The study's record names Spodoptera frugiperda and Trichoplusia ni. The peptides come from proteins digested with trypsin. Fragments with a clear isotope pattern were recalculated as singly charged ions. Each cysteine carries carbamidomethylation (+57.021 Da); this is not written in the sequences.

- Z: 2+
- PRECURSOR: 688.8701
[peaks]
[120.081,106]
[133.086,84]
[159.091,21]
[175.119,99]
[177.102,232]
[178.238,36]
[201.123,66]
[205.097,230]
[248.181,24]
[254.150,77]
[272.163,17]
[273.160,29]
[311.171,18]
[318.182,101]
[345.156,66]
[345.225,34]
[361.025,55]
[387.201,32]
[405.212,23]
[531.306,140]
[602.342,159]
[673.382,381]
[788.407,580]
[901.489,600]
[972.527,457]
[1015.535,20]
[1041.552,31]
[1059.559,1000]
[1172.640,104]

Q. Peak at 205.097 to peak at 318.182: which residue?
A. Difference 113.085, in line with leucine or isoleucine (L/I) (residue mass 113.084).

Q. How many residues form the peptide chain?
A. Residue count: 13.

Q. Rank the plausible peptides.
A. GFLSALDAAWAVR
Estimated probability: 99%

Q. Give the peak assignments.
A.
ion	m/z
y10	1059.559
y8	901.489
y7	788.407
y9	972.527
y6	673.382
a2	177.102
b2	205.097
y5	602.342
y4	531.306
F immonium	120.081
y11	1172.640
b3	318.182
y1	175.119
int LSA-H2O	254.150
int LS	201.123
y3	345.225
b4-H2O	387.201
y10-H2O	1041.552
b4	405.212
W immonium	159.091
int LSA	272.163

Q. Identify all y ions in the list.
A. y1, y3, y4, y5, y6, y7, y8, y9, y10 and y11.

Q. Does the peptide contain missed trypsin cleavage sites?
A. Missed cleavages: none.

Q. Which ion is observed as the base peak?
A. m/z 1059.559 is y10: the last 10 residues (SALDAAWAVR), charge 1+.

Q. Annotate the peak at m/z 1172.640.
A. You are looking at y11 at m/z 1172.640, which corresponds to the last 11 residues (LSALDAAWAVR), charge 1+.